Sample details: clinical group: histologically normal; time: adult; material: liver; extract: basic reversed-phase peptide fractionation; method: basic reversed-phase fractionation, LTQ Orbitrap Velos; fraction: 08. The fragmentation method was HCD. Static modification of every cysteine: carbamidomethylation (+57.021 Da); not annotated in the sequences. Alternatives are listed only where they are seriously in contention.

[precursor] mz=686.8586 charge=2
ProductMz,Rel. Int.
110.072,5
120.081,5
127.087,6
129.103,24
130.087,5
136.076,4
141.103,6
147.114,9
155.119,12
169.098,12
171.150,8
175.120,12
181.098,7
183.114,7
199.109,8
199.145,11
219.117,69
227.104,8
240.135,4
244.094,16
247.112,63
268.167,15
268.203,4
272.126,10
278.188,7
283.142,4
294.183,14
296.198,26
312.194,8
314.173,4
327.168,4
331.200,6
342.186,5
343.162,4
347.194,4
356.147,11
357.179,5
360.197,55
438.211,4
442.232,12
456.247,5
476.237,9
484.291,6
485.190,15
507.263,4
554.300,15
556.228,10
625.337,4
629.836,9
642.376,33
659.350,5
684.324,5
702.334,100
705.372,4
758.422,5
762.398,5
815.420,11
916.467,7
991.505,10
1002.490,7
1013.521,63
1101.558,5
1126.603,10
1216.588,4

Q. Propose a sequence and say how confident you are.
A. M[+15.9949]VLPTIPEEEAK
Certainty: confident
Not ruled out: -

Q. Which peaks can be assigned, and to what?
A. [(147.11, "y1"), (347.19, "y3"), (476.24, "y4"), (702.33, "y6"), (815.42, "y7"), (916.47, "y8"), (1013.52, "y9"), (507.26, "y9++"), (1126.60, "y10"), (247.11, "b2"), (360.20, "b3"), (129.10, "y1-H2O"), (130.09, "y1-NH3"), (684.32, "y6-H2O"), (183.11, "b2-CH4SO"), (296.20, "b3-CH4SO"), (342.19, "b3-H2O"), (219.12, "a2"), (181.10, "int PT-H2O"), (199.11, "int PT"), (227.10, "int PE"), (294.18, "int LPT-H2O"), (312.19, "int LPT"), (356.15, "int PEE"), (485.19, "int PEEE"), (556.23, "int PEEEA")]